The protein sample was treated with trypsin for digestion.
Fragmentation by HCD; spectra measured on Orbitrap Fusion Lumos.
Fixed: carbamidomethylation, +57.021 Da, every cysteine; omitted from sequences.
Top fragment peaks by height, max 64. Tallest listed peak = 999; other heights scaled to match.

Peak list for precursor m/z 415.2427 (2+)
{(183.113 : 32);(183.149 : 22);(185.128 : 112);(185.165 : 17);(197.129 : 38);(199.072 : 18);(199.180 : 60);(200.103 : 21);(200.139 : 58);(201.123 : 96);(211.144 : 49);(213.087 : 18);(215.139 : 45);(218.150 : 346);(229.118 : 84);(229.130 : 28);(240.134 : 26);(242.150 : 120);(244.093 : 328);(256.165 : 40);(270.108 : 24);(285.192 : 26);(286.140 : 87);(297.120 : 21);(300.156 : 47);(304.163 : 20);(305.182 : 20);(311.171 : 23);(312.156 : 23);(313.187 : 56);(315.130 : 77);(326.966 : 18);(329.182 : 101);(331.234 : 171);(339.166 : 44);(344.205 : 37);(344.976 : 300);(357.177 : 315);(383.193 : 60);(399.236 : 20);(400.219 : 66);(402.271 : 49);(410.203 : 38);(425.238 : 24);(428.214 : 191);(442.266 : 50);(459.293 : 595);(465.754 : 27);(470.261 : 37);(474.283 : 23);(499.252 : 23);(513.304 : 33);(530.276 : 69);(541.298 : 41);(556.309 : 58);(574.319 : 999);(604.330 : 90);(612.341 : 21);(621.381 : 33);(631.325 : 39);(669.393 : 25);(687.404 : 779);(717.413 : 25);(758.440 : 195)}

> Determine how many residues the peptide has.
A total of 9 residues.

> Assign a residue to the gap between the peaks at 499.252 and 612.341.
Delta = 113.089; match: leucine or isoleucine (L/I) (residue mass 113.084).

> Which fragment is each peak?
218.15	y2
331.23	y3
402.27	y4
459.29	y5
574.32	y6
687.40	y7
344.21	y7++
758.44	y8
256.17	b3
428.21	b5
499.25	b6
612.34	b7
200.14	y2-H2O
201.12	y2-NH3
442.27	y5-NH3
556.31	y6-H2O
669.39	y7-H2O
410.20	b5-H2O
400.22	a5
185.13	internal AL
229.12	internal LD
242.15	internal GAL
244.09	internal DGA
286.14	internal LDG
300.16	internal ALD
313.19	internal GALA
357.18	internal ALDG

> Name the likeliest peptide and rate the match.
AALDGALAK (0.99)